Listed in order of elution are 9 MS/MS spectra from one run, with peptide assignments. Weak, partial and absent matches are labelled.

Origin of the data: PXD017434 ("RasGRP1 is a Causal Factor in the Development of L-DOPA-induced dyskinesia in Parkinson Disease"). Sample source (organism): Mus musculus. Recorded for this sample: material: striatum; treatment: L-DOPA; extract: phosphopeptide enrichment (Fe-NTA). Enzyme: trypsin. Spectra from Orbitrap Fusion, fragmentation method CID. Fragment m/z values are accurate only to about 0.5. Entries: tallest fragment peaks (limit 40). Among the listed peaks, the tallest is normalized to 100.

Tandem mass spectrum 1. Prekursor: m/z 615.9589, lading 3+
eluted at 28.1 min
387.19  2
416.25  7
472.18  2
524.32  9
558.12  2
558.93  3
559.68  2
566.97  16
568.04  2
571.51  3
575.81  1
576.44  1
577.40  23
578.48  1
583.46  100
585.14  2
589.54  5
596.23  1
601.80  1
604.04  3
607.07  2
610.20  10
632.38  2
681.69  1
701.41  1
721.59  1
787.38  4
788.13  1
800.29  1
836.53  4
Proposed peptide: [+229.1629]-EK[+229.1629]DTDSTGS[+79.9663]PDR
Estimated confidence: 45%
Other contenders: [+229.1629]-EK[+229.1629]DTDS[+79.9663]TGSPDR (40%); [+229.1629]-EK[+229.1629]DTDST[+79.9663]GSPDR (5%)
The fragments leave the site open.
Protein match: SH3-containing GRB2-like protein 3-interacting protein 1 (Sgip1, Q8VD37)
Measured neutral mass: 1844.855 Da
Peak assignments for the leading candidate:
y3+ 387.19
b3++ 416.25
b5++ 524.32
b6-H2O++ 558.93
prec-H3PO4+++ 583.46
prec-H2O+++ 610.20
b11-H3PO4++ 787.38
b11++ 836.53

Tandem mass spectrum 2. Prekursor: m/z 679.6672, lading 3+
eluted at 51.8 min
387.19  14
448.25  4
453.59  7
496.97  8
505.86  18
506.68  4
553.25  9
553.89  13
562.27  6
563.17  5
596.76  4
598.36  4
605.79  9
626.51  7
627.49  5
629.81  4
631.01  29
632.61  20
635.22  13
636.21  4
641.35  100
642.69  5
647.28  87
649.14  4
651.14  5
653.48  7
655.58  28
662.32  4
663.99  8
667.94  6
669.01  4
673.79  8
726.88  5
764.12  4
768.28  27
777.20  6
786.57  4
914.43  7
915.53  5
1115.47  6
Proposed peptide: [+229.1629]-TPVASTHSISSATT[+79.9663]PDR
Estimated confidence: 80%
Other contenders: [+229.1629]-TPVASTHSISSAT[+79.9663]TPDR (10%)
The fragments leave the site open.
Protein match: MAP/microtubule affinity-regulating kinase 3 (Mark3, Q03141)
Measured neutral mass: 2035.980 Da
Peak assignments for the leading candidate:
y3+ 387.19
b9-H2O++ 553.25
b9++ 562.27
b4+ 598.36
b10++ 605.79
y11++ 626.51
prec-H3PO4+++ 647.28
prec-H2O+++ 673.79
b14-H3PO4++ 777.20
b6+ 786.57
y8+ 914.43
y8+ 13C 915.53

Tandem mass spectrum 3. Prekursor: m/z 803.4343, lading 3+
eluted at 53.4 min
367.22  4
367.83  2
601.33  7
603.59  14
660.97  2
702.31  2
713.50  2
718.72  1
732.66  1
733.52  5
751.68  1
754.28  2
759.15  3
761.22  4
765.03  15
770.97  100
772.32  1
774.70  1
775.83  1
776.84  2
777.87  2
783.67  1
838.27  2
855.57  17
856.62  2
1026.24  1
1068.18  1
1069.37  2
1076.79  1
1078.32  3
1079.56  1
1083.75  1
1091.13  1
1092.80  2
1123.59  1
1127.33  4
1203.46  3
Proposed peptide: [+229.1629]-QSSS[+79.9663]PYEDK[+229.1629]DK[+229.1629]K[+229.1629]
Estimated confidence: 70%
Other contenders: [+229.1629]-QS[+79.9663]SSPYEDK[+229.1629]DK[+229.1629]K[+229.1629] (10%); [+229.1629]-QSS[+79.9663]SPYEDK[+229.1629]DK[+229.1629]K[+229.1629] (10%)
The fragments leave the site open.
Protein match: Serine/arginine repetitive matrix protein 2 (Srrm2, Q8BTI8)
Measured neutral mass: 2407.281 Da
Peak assignments for the leading candidate:
y2++ 367.22
b4-H3PO4+ 601.33
y4++ 603.59
y5++ 660.97
y2+ 733.52
prec-H3PO4+++ 770.97
y8++ 855.57
b8+ 1203.46

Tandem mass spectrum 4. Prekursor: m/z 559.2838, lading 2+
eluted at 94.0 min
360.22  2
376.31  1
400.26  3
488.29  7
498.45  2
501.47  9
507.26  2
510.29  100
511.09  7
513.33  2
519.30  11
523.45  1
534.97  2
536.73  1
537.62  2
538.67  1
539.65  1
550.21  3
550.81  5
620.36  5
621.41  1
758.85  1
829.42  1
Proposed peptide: [+229.1629]-TS[+79.9663]LFANR
Estimated confidence: 70%
Other contenders: [+229.1629]-T[+79.9663]SLFANR (30%)
The fragments leave the site open.
Protein match: Arf-GAP with GTPase, ANK repeat and PH domain-containing protein 2 (Agap2, Q3UHD9)
Measured neutral mass: 1116.553 Da
Peak assignments for the leading candidate:
y3+ 360.22
b2-H3PO4+ 400.26
prec-H3PO4++ 510.29
b3-H3PO4+ 513.33
prec-H2O++ 550.21
y5+ 620.36
y5+ 13C 621.41
b5+ 829.42

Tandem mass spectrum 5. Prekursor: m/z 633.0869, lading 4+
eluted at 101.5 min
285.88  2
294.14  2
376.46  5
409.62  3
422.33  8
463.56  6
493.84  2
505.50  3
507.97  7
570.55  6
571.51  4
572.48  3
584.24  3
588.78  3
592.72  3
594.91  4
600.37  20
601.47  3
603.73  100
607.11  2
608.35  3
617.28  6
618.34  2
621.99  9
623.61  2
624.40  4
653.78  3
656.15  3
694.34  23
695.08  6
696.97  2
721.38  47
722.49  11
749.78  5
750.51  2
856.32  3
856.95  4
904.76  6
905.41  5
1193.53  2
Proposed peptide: [+229.1629]-TYQVPPVQPAS[+79.9663]PGSHNALK[+229.1629]
Estimated confidence: 70%
Other contenders: [+229.1629]-TYQVPPVQPASPGS[+79.9663]HNALK[+229.1629] (20%)
The fragments leave the site open.
Protein match: WD repeat-containing protein 7 (Wdr7, Q920I9)
Measured neutral mass: 2528.318 Da
Peak assignments for the leading candidate:
y15+++ 603.73
b3+ 621.99
y11++ 694.34
b4+ 721.38
b4+ 13C 722.49

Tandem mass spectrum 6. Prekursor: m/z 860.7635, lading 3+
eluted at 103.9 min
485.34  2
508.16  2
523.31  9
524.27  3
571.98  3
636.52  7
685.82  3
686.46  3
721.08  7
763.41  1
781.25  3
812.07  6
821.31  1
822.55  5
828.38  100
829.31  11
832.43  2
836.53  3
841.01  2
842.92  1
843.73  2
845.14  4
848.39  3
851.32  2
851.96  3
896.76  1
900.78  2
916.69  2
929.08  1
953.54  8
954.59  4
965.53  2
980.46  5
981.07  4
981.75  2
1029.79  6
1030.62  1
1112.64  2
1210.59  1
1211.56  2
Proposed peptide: [+229.1629]-K[+229.1629]QEAVQEVS[+79.9663]FDEEPGPPR
Estimated confidence: 90%
Intensity explained: 60%
Protein match: Microtubule-associated serine/threonine-protein kinase 3 (Mast3, Q3U214)
Measured neutral mass: 2579.269 Da
Residues the ladder does not order: K1-Q6, S9-D11, P14-R18
Peak assignments:
y5+ 523.31
y5+ 13C 524.27
b6++ 571.98
b7++ 636.52
b8++ 685.82
y7+ 781.25
prec-H3PO4+++ 828.38
b11-H3PO4++ 851.96
b11++ 900.78
b13-H3PO4++ 980.46
y11-H3PO4+ 1211.56

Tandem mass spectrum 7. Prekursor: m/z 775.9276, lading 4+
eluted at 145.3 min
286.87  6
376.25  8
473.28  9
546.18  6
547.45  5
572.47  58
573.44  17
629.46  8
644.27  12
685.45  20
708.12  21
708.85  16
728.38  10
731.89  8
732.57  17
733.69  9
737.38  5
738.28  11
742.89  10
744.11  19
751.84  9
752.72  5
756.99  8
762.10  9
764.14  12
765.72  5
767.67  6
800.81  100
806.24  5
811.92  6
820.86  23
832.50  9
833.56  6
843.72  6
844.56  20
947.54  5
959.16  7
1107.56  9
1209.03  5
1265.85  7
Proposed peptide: [+229.1629]-LLEHAEPAPVQPQPSS[+79.9663]PQTVLPVK[+229.1629]
Estimated confidence: 60%
Other contenders: [+229.1629]-LLEHAEPAPVQPQPSSPQT[+79.9663]VLPVK[+229.1629] (15%); [+229.1629]-LLEHAEPAPVQPQPS[+79.9663]SPQTVLPVK[+229.1629] (10%)
The fragments leave the site open.
Protein match: Ubiquitin-protein ligase E3B (Ube3b, Q9ES34)
Measured neutral mass: 3099.681 Da
Peak assignments for the leading candidate:
y3++ 286.87
y1+ 376.25
y3+ 572.47
y3+ 13C 573.44
b10++ 644.27
y4+ 685.45
b11++ 708.12
prec-H3PO4++++ 751.84
b13++ 820.86

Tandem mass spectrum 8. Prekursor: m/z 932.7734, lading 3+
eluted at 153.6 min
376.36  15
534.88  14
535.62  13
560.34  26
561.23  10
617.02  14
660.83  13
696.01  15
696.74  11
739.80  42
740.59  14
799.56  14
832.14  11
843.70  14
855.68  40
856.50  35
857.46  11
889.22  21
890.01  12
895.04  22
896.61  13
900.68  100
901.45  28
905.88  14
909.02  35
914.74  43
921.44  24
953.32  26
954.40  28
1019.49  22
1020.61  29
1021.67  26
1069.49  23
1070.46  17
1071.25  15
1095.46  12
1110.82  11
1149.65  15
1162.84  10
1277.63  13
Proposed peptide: [+229.1629]-EFGEDLVEQNSSYVQDS[+79.9663]PSK[+229.1629]
Estimated confidence: 85%
Intensity explained: 29%
Protein match: mRNA cap guanine-N(7) methyltransferase (Rnmt, Q9D0L8)
Measured neutral mass: 2795.298 Da
Residues the ladder does not order: E1-V7, E8-N10, V14-S17, P18-S19
Peak assignments:
y1+ 376.36
y3+ 560.34
y3+ 13C 561.23
y8++ 617.02
b10++ 696.01
b11++ 739.80
b13-H2O++ 855.68
y6-NH3+ 953.32
b7+ 1019.49
y7+ 1069.49
y7+ 13C 1070.46

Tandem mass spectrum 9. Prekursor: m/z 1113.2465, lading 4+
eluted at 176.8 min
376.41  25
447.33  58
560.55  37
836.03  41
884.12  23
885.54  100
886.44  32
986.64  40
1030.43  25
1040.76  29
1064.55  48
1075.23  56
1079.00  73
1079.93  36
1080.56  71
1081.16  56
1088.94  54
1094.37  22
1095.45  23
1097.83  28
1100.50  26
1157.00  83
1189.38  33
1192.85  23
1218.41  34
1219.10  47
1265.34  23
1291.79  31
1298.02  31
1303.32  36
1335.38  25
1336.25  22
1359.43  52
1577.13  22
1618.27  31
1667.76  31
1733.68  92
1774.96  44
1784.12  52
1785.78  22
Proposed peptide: [+229.1629]-IDEPNT[+79.9663]PYHNM[+15.9949]IGDDEDAYSDSEGNEVMTPDILAK[+229.1629]
Estimated confidence: 20%
Other contenders: [+229.1629]-IDEPNTPYHNM[+15.9949]IGDDEDAYS[+79.9663]DSEGNEVMTPDILAK[+229.1629] (15%); [+229.1629]-IDEPNTPYHNM[+15.9949]IGDDEDAYSDS[+79.9663]EGNEVMTPDILAK[+229.1629] (10%); [+229.1629]-IDEPNTPYHNM[+15.9949]IGDDEDAY[+79.9663]SDSEGNEVMTPDILAK[+229.1629] (5%)
The fragments leave the site open.
Measured neutral mass: 4448.957 Da
Peak assignments for the leading candidate:
y1+ 376.41
y2+ 447.33
y3+ 560.55
y6+ 885.54
y6+ 13C 886.44
y7+ 986.64
y17-H2O++ 1040.76
prec-H3PO4++++ 1088.94
y8-NH3+ 1100.50
y30+++ 1218.41
b21++ 1359.43